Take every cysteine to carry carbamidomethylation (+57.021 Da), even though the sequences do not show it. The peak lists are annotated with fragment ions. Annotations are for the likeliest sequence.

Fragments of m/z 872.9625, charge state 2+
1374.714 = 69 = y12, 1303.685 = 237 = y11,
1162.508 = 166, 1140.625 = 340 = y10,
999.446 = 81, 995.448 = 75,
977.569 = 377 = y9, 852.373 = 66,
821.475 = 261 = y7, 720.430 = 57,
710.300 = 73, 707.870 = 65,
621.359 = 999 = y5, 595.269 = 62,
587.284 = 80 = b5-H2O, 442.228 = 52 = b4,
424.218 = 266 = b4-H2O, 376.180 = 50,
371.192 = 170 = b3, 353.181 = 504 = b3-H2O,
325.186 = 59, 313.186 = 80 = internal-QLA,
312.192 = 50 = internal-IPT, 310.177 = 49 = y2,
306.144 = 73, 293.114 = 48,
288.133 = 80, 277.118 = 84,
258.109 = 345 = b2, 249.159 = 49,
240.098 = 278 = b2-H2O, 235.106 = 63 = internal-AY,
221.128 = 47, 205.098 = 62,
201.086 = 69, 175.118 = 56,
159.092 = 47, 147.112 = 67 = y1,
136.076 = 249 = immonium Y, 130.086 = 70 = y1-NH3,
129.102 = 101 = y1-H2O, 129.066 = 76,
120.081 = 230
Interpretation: EQLAYYGVSIPTLYK, 0.99
Modifications: none | Molecular formula: C83H125N17O24 | Calculated monoisotopic mass: 1743.9083 Da | Residues the ladder does not order: E1-Q2, G7-V8, S9-I10, P11-L13

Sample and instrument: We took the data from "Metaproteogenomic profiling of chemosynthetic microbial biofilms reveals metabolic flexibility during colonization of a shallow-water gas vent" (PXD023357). Sample conditions: organism: microbial mat metagenome (Epsilon- and Gammaproteobacteria); material: filamentous microbial biofilm; setting: shallow-water marine gas vent, about 3 m depth; extract: total protein, Laemmli buffer and urea, in-gel trypsin digest; method: label-free nanoLC-MS/MS, C18, Q Exactive HF, data-dependent acquisition. Peptides were generated by digestion with trypsin.